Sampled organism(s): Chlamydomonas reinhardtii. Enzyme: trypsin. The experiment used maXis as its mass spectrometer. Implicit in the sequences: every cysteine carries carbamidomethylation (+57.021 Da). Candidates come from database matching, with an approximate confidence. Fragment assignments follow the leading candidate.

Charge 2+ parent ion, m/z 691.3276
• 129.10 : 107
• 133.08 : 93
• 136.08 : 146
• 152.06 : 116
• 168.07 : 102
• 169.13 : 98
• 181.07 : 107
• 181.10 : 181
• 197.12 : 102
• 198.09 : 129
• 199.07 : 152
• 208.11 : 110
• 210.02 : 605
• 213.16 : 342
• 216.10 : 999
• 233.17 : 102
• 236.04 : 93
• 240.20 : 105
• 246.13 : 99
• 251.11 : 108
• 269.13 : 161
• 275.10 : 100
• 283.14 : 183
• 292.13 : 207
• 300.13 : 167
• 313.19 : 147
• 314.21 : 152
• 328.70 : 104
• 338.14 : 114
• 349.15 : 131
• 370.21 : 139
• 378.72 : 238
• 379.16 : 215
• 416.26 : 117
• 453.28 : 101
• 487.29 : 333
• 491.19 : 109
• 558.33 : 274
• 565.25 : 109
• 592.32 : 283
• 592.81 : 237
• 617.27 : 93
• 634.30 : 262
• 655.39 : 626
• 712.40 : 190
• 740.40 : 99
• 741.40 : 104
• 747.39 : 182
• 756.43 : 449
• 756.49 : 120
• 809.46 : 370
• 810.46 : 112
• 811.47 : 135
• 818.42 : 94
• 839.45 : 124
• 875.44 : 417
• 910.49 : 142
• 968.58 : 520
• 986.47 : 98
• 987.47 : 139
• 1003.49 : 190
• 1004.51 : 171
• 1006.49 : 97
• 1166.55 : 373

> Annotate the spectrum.
634.30 → y5
747.39 → y6
818.42 → y7
875.44 → y8
1003.49 → y9
1166.55 → y10
216.10 → b2
379.16 → b3
986.47 → y9-NH3
198.09 → b2-H2O
199.07 → b2-NH3
617.27 → b6-H2O
313.19 → GALA internal
349.15 → YQG internal

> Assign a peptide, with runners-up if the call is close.
- SQYQGALAEMQR (prob. 99%)